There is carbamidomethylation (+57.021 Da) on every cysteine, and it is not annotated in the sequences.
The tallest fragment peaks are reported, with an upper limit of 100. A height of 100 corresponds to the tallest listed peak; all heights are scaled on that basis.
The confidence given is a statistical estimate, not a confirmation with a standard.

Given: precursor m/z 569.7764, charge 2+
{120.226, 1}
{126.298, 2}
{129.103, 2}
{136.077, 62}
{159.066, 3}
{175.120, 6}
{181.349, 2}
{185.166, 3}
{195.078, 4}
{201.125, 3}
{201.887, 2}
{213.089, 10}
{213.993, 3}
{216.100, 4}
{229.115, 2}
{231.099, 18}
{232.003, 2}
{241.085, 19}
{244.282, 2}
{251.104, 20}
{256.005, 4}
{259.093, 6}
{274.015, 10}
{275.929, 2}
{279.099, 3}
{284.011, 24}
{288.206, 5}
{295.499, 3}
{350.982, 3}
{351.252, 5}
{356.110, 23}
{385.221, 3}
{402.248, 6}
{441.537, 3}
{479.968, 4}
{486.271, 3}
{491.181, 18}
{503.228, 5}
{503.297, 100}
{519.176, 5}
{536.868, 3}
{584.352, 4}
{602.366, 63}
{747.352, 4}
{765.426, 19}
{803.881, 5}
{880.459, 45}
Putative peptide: EEDYVTNIR
Assignment confidence: 99%
Modifications: none
Formula: C48H75N13O19
Error: +7.0 ppm
Intensity explained: 76%
Bond coverage: 7 of 8
Peak annotations: 175.120 = y1, 288.206 = y2, 402.248 = y3, 503.297 = y4, 602.366 = y5, 765.426 = y6, 880.459 = y7, 259.093 = b2, 385.221 = y3-NH3, 486.271 = y4-NH3, 584.352 = y5-H2O, 241.085 = b2-H2O, 356.110 = b3-H2O, 519.176 = b4-H2O, 231.099 = a2, 201.125 = internal-VT, 216.100 = internal-TN, 251.104 = internal-DY-CO, 279.099 = internal-DY, 136.077 = Imm-Y

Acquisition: The analysed material came from Homo sapiens. Fragmentation was done with HCD.